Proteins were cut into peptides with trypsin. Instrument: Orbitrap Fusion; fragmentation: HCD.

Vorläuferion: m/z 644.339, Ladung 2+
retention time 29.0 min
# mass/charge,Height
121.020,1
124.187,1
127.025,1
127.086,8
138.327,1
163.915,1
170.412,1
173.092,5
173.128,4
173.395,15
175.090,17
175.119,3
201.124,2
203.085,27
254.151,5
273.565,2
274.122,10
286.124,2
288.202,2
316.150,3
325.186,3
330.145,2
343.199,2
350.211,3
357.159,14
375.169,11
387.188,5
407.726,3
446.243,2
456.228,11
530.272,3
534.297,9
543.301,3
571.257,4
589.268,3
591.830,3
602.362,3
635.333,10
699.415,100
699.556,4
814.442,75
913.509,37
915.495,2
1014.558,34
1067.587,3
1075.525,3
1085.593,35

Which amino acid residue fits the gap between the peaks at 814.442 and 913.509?
The observed gap, 99.067, agrees with the residue mass of valine (V), 99.068.

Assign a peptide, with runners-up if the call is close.
AMATVDPSQVIR
Probability: 0.99

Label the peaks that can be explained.
ion	m/z
internal AT	173.09
internal TV-CO	173.13
a2+	175.09
y1+	175.12
internal TV	201.12
b2+	203.09
b3+	274.12
y2+	288.20
internal TVD	316.15
y6++	350.21
b4-H2O+	357.16
b4+	375.17
internal ATVD	387.19
y7++	407.73
b5-H2O+	456.23
y10-H2O++	534.30
y10++	543.30
b6-H2O+	571.26
b6+	589.27
y5+	602.36
precursor-H2O++	635.33
y6+	699.42
y7+	814.44
y8+	913.51
y9+	1014.56
y10-H2O+	1067.59
y10+	1085.59

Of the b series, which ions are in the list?
b2, b3, b4 and b6.

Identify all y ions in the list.
y1, y2, y5, y6, y7, y8, y9 and y10.

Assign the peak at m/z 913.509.
The annotation at m/z 913.509 is y8+, which stands for the last 8 residues (VDPSQVIR), charge 1+.